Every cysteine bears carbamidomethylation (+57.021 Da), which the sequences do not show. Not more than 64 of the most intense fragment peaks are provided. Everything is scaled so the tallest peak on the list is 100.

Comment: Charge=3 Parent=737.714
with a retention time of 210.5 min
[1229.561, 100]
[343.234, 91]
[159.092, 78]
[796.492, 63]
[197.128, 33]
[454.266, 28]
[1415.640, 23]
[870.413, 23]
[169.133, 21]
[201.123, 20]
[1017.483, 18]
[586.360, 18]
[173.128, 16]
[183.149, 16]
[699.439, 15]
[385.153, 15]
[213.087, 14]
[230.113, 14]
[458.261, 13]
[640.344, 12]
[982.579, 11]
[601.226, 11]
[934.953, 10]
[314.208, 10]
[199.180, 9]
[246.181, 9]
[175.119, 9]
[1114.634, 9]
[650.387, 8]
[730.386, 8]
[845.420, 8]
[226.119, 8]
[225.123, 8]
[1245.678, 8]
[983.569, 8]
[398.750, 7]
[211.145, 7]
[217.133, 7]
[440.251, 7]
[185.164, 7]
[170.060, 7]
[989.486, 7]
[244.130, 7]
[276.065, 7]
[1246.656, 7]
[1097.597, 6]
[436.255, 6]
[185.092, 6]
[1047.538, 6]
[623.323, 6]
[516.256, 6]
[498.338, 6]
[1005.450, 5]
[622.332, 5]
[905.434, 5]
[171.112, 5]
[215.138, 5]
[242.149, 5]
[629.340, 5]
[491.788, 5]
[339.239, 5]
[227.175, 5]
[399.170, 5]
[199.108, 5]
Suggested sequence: [-17.0265]-QLCDTLRFPDWPIKDPVK (secure)
Share of listed intensity explained: 72%
Bond coverage: 13 of 17
Organism: Homo sapiens
Neutral mass: 2210.120 Da
Labelled peaks:
246.18 → y2
343.23 → y3
458.26 → y4
586.36 → y5
699.44 → y6
796.49 → y7
398.75 → y7++
982.58 → y8
491.79 → y8++
1097.60 → y9
225.12 → b2
385.15 → b3
601.23 → b5
870.41 → b7
1017.48 → b8
1229.56 → b10
1415.64 → b11
934.95 → b15++
440.25 → y4-H2O
197.13 → a2
989.49 → a8
183.15 → int(PI-CO)
185.09 → int(PD-CO)
211.15 → int(PI)
213.09 → int(PD)
215.14 → int(TL)
244.13 → int(KD)
276.07 → int(CD)
339.24 → int(PIK)
454.27 → int(PIKD)
516.26 → int(RFPD)
650.39 → int(PIKDPV)
159.09 → imm W

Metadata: The sample was prepared from Homo sapiens. Sample conditions: material: cell line; strain: COV318. The peptides result from digestion with trypsin. Frag. method: HCD.